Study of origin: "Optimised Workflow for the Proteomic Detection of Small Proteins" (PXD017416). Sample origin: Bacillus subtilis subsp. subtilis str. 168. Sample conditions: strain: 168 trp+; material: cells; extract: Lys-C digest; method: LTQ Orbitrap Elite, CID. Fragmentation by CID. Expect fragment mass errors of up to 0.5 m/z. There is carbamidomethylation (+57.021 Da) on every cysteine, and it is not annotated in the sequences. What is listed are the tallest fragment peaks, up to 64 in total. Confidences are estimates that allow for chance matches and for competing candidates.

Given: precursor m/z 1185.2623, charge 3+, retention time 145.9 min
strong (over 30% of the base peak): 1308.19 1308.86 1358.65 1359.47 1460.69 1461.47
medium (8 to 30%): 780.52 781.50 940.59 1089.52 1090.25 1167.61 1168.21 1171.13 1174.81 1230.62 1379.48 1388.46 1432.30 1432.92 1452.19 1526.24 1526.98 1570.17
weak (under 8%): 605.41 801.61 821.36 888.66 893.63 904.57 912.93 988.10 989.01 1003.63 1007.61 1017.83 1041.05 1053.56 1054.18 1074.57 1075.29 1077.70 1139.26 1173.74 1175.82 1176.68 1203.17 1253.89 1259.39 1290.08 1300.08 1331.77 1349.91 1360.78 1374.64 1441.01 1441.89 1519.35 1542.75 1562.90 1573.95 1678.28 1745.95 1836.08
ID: SIDTSMGFTPLAGVAMGTRSGNIDPALIPYIMEK
Certainty: probable, 90%
Modified residues: none
Molecular formula: C156H253N39O49S3
Intensity explained: 44%
Backbone bonds with an ion: 12 of 33
Protein match: Acetate kinase (ackA, P37877)
Location: 221-254
Species: Bacillus subtilis
Measured neutral mass: 3552.765 Da
Order not fixed by the main ion series: S1-S5, G7-F8, L11-V14, A15-M16, G17-S20, G21-D24, A26-L27, P29-K34
What each peak is:
780.52  y6
893.63  y7
940.59  b9
988.10  y18^2
1017.83  y29^3
1077.70  y9
1089.52  y20^2
1174.81  y10
1175.82  y10 isotope
1259.39  y24^2
1308.19  y25^2
1358.65  y26^2
1460.69  y28^2
1526.24  y29^2
1573.95  y14